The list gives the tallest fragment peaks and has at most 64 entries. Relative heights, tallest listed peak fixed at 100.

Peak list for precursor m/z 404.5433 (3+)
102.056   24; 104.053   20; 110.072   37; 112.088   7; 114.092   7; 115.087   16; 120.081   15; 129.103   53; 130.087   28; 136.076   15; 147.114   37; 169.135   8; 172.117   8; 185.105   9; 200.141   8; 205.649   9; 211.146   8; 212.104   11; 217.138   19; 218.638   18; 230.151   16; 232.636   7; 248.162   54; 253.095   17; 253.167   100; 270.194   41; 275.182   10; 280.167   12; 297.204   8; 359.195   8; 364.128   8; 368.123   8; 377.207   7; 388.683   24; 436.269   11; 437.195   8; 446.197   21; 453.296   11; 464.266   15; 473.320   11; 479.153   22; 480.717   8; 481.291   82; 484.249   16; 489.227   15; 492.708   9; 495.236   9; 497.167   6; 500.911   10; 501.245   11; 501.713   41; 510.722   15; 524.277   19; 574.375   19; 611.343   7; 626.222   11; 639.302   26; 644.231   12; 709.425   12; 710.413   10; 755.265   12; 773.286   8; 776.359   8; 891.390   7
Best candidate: MIDDYTAKVR
Estimated probability: 90%
Mods: none; Calculated monoisotopic mass: 1210.6016 Da; Mass error: +5.3 ppm; Intensity explained: 9%; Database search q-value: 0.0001; Observed mass: 1210.608 Da
Assignments: imm(M) (104.053) | imm(R-NH3) (112.088) | imm(Y) (136.076) | a2 (217.138) | y4 (473.320) | y8++ (484.249) | y5 (574.375)
Likely also present: LRPNIEDHDFETK, 4+, precursor 404.21. Ions: y1 (147.114) | y2 (248.162) | b2 (270.194) | b4 (481.291) | y5 (639.302) | y6 (776.359) | y7 (891.390)

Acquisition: Source species: Acididesulfobacillus acetoxydans. Digested with trypsin. Which instrument and fragmentation? Orbitrap Exploris 480 and HCD.